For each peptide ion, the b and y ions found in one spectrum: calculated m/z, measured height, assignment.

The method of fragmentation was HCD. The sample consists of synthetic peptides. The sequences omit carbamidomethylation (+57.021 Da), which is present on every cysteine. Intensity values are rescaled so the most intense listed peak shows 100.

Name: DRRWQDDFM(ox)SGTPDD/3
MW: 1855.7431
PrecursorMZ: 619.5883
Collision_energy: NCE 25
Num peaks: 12
134.045 5 y1
249.072 4 y2
346.124 62 y3
429.204 4 b6++
447.172 1 y4
486.718 4 b7++
560.252 1 b8++
633.770 6 b9++
677.286 3 b10++
705.796 7 b11++
756.320 100 b12++
862.360 11 b14++

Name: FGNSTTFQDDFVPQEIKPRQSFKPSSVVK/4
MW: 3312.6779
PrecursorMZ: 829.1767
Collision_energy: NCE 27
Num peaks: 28
147.113 6 y1
173.128 2 y3++
205.097 5 b2
246.181 3 y2
319.140 7 b3
406.172 4 b4
616.366 5 y6
652.374 54 y17+++
680.391 7 y12++
685.397 6 y18+++
734.420 3 y19+++
744.438 5 y13++
800.980 5 y14++
808.392 3 b21+++
811.104 6 y21+++
853.790 9 y22+++
865.502 7 y15++
902.813 11 y23+++
936.496 14 y24+++
978.057 100 y17++
978.562 92 y9
1027.591 7 y18++
1056.531 6 b28+++
1101.126 6 y19++
1113.448 6 b10
1216.153 5 y21++
1260.517 6 b11
1280.182 3 y22++

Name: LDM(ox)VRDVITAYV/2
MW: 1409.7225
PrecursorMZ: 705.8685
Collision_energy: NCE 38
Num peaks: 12
118.086 18 y1
229.118 14 b2
281.150 100 y2
373.679 10 b6++
376.154 12 b3
423.213 27 b7++
530.279 21 b9++
746.350 24 b6
845.419 71 b7
958.503 40 b8
1059.550 32 b9
1130.587 67 b10

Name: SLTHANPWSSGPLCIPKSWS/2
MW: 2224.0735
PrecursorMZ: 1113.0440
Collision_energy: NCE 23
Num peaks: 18
439.230 13 b4
510.267 26 b5
604.309 100 y5
624.310 46 b6
717.393 9 y6
877.424 10 y7
907.442 10 b8
962.462 6 y17++
967.483 26 b18++
994.474 10 b9
1012.986 15 y18++
1060.523 21 b19++
1087.560 7 y9
1144.582 6 y10
1508.695 12 b14
1601.778 20 y14
1621.779 52 b15
1715.821 8 y15

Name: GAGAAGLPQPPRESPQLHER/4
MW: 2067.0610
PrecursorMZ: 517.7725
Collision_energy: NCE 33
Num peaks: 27
129.066 10 b2
175.119 6 y1
186.087 15 b3
221.114 1 y3++
257.124 9 b4
277.656 1 y4++
304.162 1 y2
328.162 3 b5
385.183 1 b6
441.220 3 y3
449.237 3 y11+++
498.267 1 b7
524.274 22 y13+++
554.305 2 y4
561.969 1 y14+++
576.299 1 y9++
624.826 4 y10++
673.352 100 y11++
682.363 1 y5
737.381 10 y12++
779.416 2 y6
785.908 63 y13++
842.450 2 y14++
866.448 1 y7
870.961 6 y15++
906.479 2 y16++
995.490 1 y8

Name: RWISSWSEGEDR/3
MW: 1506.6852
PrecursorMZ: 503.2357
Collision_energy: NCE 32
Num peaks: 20
175.119 30 y1
238.609 1 y4++
290.146 28 y2
343.188 4 b2
346.646 3 y6++
408.711 1 b6++
419.188 8 y3
439.686 1 y7++
452.227 1 b7++
456.272 14 b3
476.210 100 y4
543.304 19 b4
605.253 52 y5
630.336 68 b5
692.285 87 y6
816.415 18 b6
878.364 4 y7
903.447 6 b7
965.396 1 y8
1052.428 1 y9

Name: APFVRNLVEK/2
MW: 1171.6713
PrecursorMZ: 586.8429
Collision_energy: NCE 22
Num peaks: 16
147.113 51 y1
169.097 10 b2
276.155 71 y2
375.224 12 y3
399.735 12 b7++
502.798 24 y8++
513.790 42 b9++
551.324 73 y9++
602.351 10 y5
685.378 8 b6
758.452 12 y6
798.462 19 b7
857.520 11 y7
897.531 100 b8
1004.589 10 y8
1026.573 92 b9

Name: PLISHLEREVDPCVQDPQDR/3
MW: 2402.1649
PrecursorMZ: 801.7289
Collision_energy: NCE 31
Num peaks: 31
175.119 16 y1
211.144 48 b2
324.228 8 b3
411.260 3 b4
473.777 2 b8++
515.257 100 y4
538.298 10 b9++
548.319 3 b5
557.751 15 y9++
587.833 7 b10++
630.284 9 y5
645.346 58 b11++
661.403 3 b6
758.343 14 y6
773.888 6 b13++
807.370 5 y13++
823.422 4 b14++
857.411 9 y7
871.892 6 y14++
887.451 3 b15++
928.434 9 y15++
944.965 10 b16++
996.963 8 y16++
1017.442 5 y8
1040.479 30 y17++
1097.021 17 y18++
1114.495 54 y9
1153.563 5 y19++
1174.658 4 b10
1229.521 4 y10
1289.685 19 b11

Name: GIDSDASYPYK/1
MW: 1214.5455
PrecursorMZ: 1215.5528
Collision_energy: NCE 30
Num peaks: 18
147.113 9 y1
171.113 1 b2
286.140 3 b3
310.176 14 y2
373.172 3 b4
407.229 100 y3
488.199 4 b5
559.236 6 b6
570.292 30 y4
646.268 8 b7
657.324 15 y5
728.361 15 y6
809.331 5 b8
843.388 3 y7
906.384 1 b9
930.420 8 y8
1045.447 3 y9
1069.447 1 b10

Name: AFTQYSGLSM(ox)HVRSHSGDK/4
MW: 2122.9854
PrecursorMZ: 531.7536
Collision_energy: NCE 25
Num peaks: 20
147.113 23 y1
219.113 51 b2
320.160 14 b3
393.696 7 y7++
419.532 10 y11+++
476.233 19 y13+++
505.244 32 y14+++
511.760 12 y9++
559.599 81 y15+++
602.285 9 y16+++
602.618 22 b16+++
611.282 9 b5
628.794 44 y11++
630.284 22 y6
635.967 87 y17+++
659.967 7 b18+++
685.336 20 y12++
713.846 36 y13++
757.362 60 y14++
838.894 100 y15++

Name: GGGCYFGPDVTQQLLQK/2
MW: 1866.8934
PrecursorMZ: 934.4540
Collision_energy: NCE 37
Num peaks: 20
115.050 24 b2
147.113 49 y1
172.072 38 b3
275.171 65 y2
332.102 100 b4
388.255 98 y3
495.166 28 b5
501.340 87 y4
585.330 14 y10++
629.398 58 y5
642.234 11 b6
699.255 5 b7
757.457 33 y6
858.504 82 y7
957.573 29 y8
1072.600 13 y9
1169.652 52 y10
1226.674 75 y11
1373.742 26 y12
1536.806 5 y13